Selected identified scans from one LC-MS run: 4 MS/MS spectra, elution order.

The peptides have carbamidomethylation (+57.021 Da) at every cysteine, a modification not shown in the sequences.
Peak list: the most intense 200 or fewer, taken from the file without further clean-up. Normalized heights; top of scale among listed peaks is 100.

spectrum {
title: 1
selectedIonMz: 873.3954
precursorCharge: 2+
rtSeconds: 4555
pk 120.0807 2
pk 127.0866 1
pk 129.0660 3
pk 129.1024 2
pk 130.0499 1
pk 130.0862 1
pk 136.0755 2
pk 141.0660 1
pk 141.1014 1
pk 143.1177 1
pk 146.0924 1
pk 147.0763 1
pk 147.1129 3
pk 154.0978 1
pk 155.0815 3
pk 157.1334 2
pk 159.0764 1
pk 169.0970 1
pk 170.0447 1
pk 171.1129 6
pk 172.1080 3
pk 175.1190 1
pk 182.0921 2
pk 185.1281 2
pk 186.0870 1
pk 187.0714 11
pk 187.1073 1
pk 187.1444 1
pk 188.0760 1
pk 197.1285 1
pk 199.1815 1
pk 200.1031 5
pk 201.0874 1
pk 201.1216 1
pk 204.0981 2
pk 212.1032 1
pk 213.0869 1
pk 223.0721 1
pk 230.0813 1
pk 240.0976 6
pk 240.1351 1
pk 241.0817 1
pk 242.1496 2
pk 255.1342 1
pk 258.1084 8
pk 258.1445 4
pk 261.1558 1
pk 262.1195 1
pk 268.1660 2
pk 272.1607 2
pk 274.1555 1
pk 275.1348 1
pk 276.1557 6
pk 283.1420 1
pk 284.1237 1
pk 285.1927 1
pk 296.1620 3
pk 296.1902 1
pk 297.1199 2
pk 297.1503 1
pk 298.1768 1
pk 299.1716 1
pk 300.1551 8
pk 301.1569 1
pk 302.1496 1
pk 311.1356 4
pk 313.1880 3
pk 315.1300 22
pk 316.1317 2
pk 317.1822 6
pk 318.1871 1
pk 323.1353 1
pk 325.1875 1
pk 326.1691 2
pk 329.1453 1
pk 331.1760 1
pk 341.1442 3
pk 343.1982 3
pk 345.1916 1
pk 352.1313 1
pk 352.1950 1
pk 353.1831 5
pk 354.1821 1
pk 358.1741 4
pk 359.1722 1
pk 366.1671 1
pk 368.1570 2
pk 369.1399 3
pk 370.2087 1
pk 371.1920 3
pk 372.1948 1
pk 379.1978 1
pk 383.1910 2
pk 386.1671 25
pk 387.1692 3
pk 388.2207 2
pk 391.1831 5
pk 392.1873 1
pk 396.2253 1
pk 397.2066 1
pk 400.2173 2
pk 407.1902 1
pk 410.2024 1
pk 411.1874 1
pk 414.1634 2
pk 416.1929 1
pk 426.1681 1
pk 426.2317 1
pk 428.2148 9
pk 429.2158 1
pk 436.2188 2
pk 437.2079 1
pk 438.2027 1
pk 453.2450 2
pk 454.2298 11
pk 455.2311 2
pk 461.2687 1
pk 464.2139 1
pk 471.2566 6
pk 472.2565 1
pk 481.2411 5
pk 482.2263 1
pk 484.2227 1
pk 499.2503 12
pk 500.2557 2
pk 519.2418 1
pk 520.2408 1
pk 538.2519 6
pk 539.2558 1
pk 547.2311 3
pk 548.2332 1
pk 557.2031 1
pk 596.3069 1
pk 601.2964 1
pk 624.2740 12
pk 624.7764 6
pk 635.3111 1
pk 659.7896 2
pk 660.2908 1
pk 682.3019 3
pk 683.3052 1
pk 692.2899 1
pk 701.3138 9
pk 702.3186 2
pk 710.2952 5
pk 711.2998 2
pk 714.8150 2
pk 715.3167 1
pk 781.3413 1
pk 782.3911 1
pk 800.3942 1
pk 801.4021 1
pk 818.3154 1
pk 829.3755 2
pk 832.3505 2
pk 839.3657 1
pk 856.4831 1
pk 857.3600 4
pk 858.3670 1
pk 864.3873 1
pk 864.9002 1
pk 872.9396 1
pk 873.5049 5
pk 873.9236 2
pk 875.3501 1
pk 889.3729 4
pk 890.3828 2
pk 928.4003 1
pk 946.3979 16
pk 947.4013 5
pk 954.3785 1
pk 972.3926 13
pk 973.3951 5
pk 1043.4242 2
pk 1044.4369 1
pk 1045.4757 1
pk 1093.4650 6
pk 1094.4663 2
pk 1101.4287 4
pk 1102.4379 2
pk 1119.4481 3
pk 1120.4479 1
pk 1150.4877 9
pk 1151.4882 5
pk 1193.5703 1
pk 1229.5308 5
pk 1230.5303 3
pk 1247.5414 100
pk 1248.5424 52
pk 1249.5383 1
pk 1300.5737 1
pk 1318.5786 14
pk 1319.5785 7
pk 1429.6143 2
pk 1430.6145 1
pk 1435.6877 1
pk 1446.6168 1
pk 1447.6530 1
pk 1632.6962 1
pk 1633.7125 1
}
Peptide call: IGEQAPGFGGMYFDEK, 99%
Monoisotopic mass: 1744.7767 Da
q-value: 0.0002
Protein match: Protease (EHO51_00630, A0A3G8M367)
Position in protein: 83-98
Precursor neutral mass: 1744.776 Da
Assignments: 120.0807 is immonium F | 127.0866 is int PG-CO | 129.1024 is y1-H2O | 130.0862 is y1-NH3 | 136.0755 is immonium Y | 141.1014 is int AP-CO | 143.1177 is a2 | 147.1129 is y1 | 155.0815 is int PG | 159.0764 is int GE-CO | 169.0970 is int AP | 171.1129 is b2 | 172.1080 is int QA-CO | 187.0714 is int GE | 188.0760 is int GE 13C | 200.1031 is int QA | 240.0976 is int EQ-H2O | 258.1084 is int EQ | 258.1445 is y2-H2O | 262.1195 is int GFG | 272.1607 is a3 | 276.1557 is y2 | 297.1199 is int GEQ-H2O | 300.1551 is b3 | 301.1569 is b3 13C | 302.1496 is int PGF | 311.1356 is int EQA-H2O | 315.1300 is int GEQ | 316.1317 is int GEQ 13C | 329.1453 is int EQA | 352.1313 is int GMY | 359.1722 is int PGFG | 386.1671 is int GEQA | 387.1692 is int GEQA 13C | 391.1831 is y3 | 392.1873 is y3 13C | 400.2173 is a4 | 410.2024 is b4-H2O | 411.1874 is b4-NH3 | 416.1929 is int PGFGG | 426.1681 is int YFD | 428.2148 is b4 | 429.2158 is b4 13C | 471.2566 is a5 | 472.2565 is a5 13C | 481.2411 is b5-H2O | 482.2263 is b5-NH3 | 499.2503 is b5 | 500.2557 is b5 13C | 520.2408 is y4-H2O | 538.2519 is y4 | 539.2558 is y4 13C | 547.2311 is y9^2+ | 557.2031 is int MYFD | 596.3069 is b6 | 624.2740 is y11^2+ | 624.7764 is y11^2+ 13C | 635.3111 is b7-H2O | 659.7896 is y12^2+ | 660.2908 is y12^2+ 13C | 701.3138 is y5 | 702.3186 is y5 13C | 714.8150 is y13-H2O^2+ | 715.3167 is y13-H2O^2+ 13C | 782.3911 is b8-H2O | 800.3942 is b8 | 801.4021 is b8 13C | 832.3505 is y6 | 864.3873 is precursor-H2O^2+ | 889.3729 is y7 | 890.3828 is y7 13C | 946.3979 is y8 | 947.4013 is y8 13C | 1045.4757 is b11 | 1093.4650 is y9 | 1094.4663 is y9 13C | 1150.4877 is y10 | 1151.4882 is y10 13C | 1229.5308 is y11-H2O | 1230.5303 is y11-H2O 13C | 1247.5414 is y11 | 1248.5424 is y11 13C | 1249.5383 is y11 13C2 | 1300.5737 is y12-H2O | 1318.5786 is y12 | 1319.5785 is y12 13C | 1429.6143 is y13-NH3 | 1430.6145 is y13-NH3 13C | 1632.6962 is y15 | 1633.7125 is y15 13C

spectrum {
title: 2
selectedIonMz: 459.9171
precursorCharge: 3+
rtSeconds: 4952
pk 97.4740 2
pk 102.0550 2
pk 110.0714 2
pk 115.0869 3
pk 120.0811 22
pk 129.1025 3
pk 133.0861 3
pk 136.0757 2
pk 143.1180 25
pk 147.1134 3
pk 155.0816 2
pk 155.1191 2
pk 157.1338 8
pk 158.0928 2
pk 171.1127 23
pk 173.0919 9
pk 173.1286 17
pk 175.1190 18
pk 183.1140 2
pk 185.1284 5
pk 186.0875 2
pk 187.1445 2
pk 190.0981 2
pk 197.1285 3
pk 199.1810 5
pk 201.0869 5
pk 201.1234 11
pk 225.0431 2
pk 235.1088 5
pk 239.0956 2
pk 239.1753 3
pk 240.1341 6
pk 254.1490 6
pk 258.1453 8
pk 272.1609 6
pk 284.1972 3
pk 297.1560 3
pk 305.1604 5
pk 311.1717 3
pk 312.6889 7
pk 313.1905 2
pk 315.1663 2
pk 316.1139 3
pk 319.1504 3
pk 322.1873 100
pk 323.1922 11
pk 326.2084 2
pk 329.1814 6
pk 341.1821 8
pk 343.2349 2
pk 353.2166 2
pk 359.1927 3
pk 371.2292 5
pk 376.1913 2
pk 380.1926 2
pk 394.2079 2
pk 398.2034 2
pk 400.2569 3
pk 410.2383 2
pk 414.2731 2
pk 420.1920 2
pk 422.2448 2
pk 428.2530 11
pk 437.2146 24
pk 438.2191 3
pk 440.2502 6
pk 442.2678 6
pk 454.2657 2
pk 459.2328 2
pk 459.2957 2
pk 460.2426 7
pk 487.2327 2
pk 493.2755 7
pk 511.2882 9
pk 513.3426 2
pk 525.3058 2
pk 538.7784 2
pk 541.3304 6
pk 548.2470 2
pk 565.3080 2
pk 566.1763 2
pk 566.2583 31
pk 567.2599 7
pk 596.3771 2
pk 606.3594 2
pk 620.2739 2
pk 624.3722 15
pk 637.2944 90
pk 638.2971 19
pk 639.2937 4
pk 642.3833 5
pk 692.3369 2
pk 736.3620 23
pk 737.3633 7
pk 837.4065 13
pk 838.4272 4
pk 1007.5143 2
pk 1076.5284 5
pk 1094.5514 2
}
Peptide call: VALSGLTVAEDFR, 99%
Monoisotopic mass: 1376.7300 Da
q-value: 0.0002
Protein match: ATP synthase subunit beta (atpD, A0A3G8M5E6)
Position in protein: 230-242
Precursor neutral mass: 1376.729 Da
Assignments: 102.0550 is immonium E | 120.0811 is immonium F | 143.1180 is a2 | 157.1338 is int AL-CO | 158.0928 is y1-NH3 | 171.1127 is b2 | 173.0919 is int AE-CO | 173.1286 is int LS-CO | 175.1190 is y1 | 183.1140 is int LS-H2O | 185.1284 is int AL | 201.0869 is int AE | 201.1234 is int LS | 240.1341 is int LSG-H2O | 254.1490 is int ALS-H2O | 258.1453 is int LSG | 272.1609 is int ALS | 284.1972 is b3 | 305.1604 is y2-NH3 | 316.1139 is int AED | 319.1504 is y5^2+ | 322.1873 is y2 | 323.1922 is y2 13C | 329.1814 is int ALSG | 343.2349 is a4 | 353.2166 is b4-H2O | 359.1927 is int SGLT | 371.2292 is b4 | 400.2569 is a5 | 410.2383 is b5-H2O | 420.1920 is y3-NH3 | 428.2530 is b5 | 437.2146 is y3 | 438.2191 is y3 13C | 513.3426 is a6 | 541.3304 is b6 | 548.2470 is y4-H2O | 566.2583 is y4 | 567.2599 is y4 13C | 620.2739 is y5-NH3 | 624.3722 is b7-H2O | 637.2944 is y5 | 638.2971 is y5 13C | 642.3833 is b7 | 736.3620 is y6 | 737.3633 is y6 13C | 837.4065 is y7 | 1007.5143 is y9 | 1076.5284 is y10-H2O | 1094.5514 is y10

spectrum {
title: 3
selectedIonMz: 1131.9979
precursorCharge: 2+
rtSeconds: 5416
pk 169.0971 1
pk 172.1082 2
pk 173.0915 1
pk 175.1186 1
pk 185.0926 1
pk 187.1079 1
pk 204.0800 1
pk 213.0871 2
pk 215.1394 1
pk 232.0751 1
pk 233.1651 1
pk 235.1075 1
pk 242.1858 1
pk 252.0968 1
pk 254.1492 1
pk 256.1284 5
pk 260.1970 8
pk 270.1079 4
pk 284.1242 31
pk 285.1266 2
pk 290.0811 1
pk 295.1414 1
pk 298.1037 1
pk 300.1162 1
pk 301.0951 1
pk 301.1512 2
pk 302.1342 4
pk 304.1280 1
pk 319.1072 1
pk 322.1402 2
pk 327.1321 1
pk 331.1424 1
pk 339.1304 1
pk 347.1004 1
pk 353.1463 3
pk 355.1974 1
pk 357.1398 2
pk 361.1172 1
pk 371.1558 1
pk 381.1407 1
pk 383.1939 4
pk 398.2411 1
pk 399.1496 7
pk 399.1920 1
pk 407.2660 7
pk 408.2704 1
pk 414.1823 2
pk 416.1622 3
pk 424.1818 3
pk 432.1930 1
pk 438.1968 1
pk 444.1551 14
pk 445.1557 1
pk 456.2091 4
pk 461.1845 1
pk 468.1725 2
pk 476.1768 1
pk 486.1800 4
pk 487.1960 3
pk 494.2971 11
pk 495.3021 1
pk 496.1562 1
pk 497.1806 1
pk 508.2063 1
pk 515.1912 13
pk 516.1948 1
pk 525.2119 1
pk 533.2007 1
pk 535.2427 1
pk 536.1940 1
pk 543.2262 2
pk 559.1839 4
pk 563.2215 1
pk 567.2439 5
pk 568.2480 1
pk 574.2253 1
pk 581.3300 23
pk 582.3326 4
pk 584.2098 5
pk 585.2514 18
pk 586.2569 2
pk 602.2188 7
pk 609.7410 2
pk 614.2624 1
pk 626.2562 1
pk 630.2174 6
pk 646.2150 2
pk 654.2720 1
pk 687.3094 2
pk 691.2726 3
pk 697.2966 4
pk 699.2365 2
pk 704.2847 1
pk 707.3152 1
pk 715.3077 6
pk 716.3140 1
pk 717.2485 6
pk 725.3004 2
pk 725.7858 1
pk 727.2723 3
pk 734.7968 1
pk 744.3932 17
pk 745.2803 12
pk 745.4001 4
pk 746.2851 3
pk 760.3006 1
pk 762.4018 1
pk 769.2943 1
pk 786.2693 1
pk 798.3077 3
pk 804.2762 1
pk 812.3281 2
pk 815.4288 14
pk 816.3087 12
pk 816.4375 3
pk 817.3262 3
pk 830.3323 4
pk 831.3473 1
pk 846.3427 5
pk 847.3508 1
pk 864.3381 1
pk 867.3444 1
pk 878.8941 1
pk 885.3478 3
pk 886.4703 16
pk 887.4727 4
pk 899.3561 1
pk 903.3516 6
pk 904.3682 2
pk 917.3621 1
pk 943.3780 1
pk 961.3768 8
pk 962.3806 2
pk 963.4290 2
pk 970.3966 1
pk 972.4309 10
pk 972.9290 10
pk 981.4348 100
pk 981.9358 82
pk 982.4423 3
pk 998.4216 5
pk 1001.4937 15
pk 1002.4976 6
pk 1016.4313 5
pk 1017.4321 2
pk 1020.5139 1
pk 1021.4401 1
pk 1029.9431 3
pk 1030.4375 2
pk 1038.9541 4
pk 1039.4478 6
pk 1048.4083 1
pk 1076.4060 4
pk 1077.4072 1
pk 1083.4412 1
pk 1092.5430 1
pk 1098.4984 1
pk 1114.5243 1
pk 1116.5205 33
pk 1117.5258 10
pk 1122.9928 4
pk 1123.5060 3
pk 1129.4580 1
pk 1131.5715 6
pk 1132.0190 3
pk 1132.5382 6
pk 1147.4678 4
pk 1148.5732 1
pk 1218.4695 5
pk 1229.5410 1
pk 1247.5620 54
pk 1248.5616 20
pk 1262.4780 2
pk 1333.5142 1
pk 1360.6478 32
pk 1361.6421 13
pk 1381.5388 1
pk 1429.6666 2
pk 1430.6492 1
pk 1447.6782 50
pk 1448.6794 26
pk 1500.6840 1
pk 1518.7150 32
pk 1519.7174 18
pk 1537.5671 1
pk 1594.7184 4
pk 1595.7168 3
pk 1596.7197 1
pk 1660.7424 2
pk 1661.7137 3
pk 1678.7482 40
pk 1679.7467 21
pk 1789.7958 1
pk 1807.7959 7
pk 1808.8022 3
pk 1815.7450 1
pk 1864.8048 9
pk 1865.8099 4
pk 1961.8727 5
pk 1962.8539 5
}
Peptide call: VSDPGECASLMDDAAYSSFLK, 99%
Monoisotopic mass: 2261.9821 Da
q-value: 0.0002
Protein match: Glycine cleavage system H protein (gcvH, A0ABX6EIE2)
Position in protein: 102-122
Precursor neutral mass: 2261.981 Da
Assignments: 169.0971 is b2-H2O | 185.0926 is int DP-CO | 187.1079 is b2 | 204.0800 is int CA-CO | 213.0871 is int DP | 232.0751 is int CA | 235.1075 is int AY | 242.1858 is y2-H2O | 260.1970 is y2 | 270.1079 is int DPG | 284.1242 is b3-H2O | 285.1266 is b3-H2O 13C | 290.0811 is int EC | 301.0951 is int CAS-H2O | 302.1342 is b3 | 304.1280 is int AYS-H2O | 319.1072 is int CAS | 322.1402 is int AYS | 347.1004 is int GEC | 357.1398 is int SDPG | 361.1172 is int ECA | 399.1496 is int DPGE | 399.1920 is b4 | 407.2660 is y3 | 408.2704 is y3 13C | 432.1930 is int CASL | 438.1968 is b5-H2O | 444.1551 is int PGEC | 445.1557 is int PGEC 13C | 456.2091 is b5 | 494.2971 is y4 | 495.3021 is y4 13C | 515.1912 is int PGECA | 516.1948 is int PGECA 13C | 567.2439 is b6-H2O | 568.2480 is b6-H2O 13C | 581.3300 is y5 | 582.3326 is y5 13C | 585.2514 is b6 | 586.2569 is b6 13C | 727.2723 is b7-H2O | 744.3932 is y6 | 745.2803 is b7 | 745.4001 is y6 13C | 746.2851 is b7 13C | 798.3077 is b8-H2O | 815.4288 is y7 | 816.4375 is y7 13C | 885.3478 is b9-H2O | 886.4703 is y8 | 887.4727 is y8 13C | 903.3516 is b9 | 972.4309 is y18-H2O^2+ | 972.9290 is y18-H2O^2+ 13C | 981.4348 is y18^2+ | 981.9358 is y18^2+ 13C | 982.4423 is y18^2+ 13C2 | 998.4216 is b10-H2O | 1001.4937 is y9 | 1002.4976 is y9 13C | 1016.4313 is b10 | 1017.4321 is b10 13C | 1029.9431 is y19-H2O^2+ | 1030.4375 is y19-H2O^2+ 13C | 1038.9541 is y19^2+ | 1039.4478 is y19^2+ 13C | 1116.5205 is y10 | 1117.5258 is y10 13C | 1122.9928 is precursor-H2O^2+ | 1129.4580 is b11-H2O | 1147.4678 is b11 | 1229.5410 is y11-H2O | 1247.5620 is y11 | 1248.5616 is y11 13C | 1360.6478 is y12 | 1361.6421 is y12 13C | 1429.6666 is y13-H2O | 1430.6492 is y13-NH3 | 1447.6782 is y13 | 1448.6794 is y13 13C | 1518.7150 is y14 | 1519.7174 is y14 13C | 1660.7424 is y15-H2O | 1661.7137 is y15-NH3 | 1678.7482 is y15 | 1679.7467 is y15 13C | 1807.7959 is y16 | 1808.8022 is y16 13C | 1864.8048 is y17 | 1865.8099 is y17 13C | 1961.8727 is y18

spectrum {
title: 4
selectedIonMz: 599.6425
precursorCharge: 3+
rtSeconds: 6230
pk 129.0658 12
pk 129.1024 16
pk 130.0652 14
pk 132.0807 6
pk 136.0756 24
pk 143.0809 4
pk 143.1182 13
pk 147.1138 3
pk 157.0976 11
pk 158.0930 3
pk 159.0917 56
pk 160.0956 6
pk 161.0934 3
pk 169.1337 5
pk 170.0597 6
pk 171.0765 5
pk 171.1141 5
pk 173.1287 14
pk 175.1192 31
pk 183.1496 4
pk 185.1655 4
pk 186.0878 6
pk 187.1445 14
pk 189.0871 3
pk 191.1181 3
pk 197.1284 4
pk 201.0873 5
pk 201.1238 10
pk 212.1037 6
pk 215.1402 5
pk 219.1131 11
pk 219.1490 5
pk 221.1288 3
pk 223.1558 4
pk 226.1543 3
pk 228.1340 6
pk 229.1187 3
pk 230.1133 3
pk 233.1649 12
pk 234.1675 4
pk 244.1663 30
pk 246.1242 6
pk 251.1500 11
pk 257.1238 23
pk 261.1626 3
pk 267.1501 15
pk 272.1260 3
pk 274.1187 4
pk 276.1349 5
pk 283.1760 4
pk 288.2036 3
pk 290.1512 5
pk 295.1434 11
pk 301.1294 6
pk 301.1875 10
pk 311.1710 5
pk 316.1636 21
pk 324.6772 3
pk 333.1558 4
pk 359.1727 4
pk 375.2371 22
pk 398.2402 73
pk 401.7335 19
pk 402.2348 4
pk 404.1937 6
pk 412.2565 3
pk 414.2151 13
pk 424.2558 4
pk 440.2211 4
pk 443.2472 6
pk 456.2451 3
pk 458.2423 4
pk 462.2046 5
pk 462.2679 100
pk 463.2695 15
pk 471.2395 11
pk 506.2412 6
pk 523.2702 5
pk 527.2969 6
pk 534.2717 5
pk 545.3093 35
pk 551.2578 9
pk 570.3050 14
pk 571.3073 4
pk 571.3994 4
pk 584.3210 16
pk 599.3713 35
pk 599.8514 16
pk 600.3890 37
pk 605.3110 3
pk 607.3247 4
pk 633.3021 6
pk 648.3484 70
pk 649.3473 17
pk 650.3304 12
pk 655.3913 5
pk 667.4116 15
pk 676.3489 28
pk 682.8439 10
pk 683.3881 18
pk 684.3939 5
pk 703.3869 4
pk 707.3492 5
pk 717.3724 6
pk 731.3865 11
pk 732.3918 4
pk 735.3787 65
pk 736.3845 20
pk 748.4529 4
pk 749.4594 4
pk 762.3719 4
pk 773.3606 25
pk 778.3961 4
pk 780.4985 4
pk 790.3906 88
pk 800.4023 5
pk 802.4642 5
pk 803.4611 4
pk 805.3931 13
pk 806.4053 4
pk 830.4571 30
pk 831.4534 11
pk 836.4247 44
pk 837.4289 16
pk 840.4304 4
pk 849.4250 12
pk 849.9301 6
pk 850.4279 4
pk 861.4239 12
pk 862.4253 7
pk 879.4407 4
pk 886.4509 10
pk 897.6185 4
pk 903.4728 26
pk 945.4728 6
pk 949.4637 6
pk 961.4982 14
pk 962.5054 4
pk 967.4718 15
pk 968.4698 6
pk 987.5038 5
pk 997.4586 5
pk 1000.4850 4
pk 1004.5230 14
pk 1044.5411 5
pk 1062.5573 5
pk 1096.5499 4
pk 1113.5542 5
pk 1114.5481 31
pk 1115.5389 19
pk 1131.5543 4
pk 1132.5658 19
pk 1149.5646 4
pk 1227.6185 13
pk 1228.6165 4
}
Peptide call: VGLYHLFMTSWSSIR, 99%
Monoisotopic mass: 1795.9080 Da
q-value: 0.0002
Precursor neutral mass: 1795.906 Da
Assignments: 129.1024 is a2 | 136.0756 is immonium Y | 143.1182 is int GL-CO | 157.0976 is b2 | 158.0930 is y1-NH3 | 159.0917 is immonium W | 160.0956 is immonium W 13C | 161.0934 is int TS-CO | 171.0765 is int TS-H2O | 171.1141 is int GL | 173.1287 is int SI-CO | 175.1192 is y1 | 189.0871 is int TS | 201.1238 is int SI | 223.1558 is int HL-CO | 233.1649 is int LF-CO | 234.1675 is int LF-CO 13C | 246.1242 is int SW-CO | 251.1500 is int HL | 261.1626 is int LF | 274.1187 is int SW | 288.2036 is y2 | 301.1294 is int YH | 316.1636 is y5-NH3^2+ | 324.6772 is y5^2+ | 375.2371 is y3 | 414.2151 is int LYH | 462.2679 is y4 | 463.2695 is y4 13C | 471.2395 is int GLYH | 527.2969 is int LYHL | 570.3050 is b5 | 571.3073 is b5 13C | 605.3110 is y10-H2O^2+ | 648.3484 is y5 | 649.3473 is y5 13C | 655.3913 is a6 | 682.8439 is y11^2+ | 683.3881 is b6 | 684.3939 is b6 13C | 717.3724 is y6-H2O | 735.3787 is y6 | 736.3845 is y6 13C | 802.4642 is a7 | 803.4611 is a7 13C | 830.4571 is b7 | 831.4534 is b7 13C | 836.4247 is y7 | 837.4289 is y7 13C | 840.4304 is y14-H2O^2+ | 849.4250 is y14^2+ | 849.9301 is y14^2+ 13C | 850.4279 is y14^2+ 13C2 | 949.4637 is y8-H2O | 961.4982 is b8 | 962.5054 is b8 13C | 967.4718 is y8 | 968.4698 is y8 13C | 1044.5411 is b9-H2O | 1227.6185 is y10 | 1228.6165 is y10 13C

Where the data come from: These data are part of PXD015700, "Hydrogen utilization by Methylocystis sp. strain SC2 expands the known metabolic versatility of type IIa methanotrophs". Species of origin: Methylocystis hydrogenophila. Cell pellets lysed by sonication in 2% sodium deoxycholate with TCEP at 95 °C, alkylated with iodoacetamide, digested with LysC and trypsin, SDC removed with TFA, C18 desalted; label-free LC-MS/MS on Q Exactive. Experimental condition: strain: SC2; material: cells. Enzyme: trypsin. The instrument in this experiment was Q Exactive.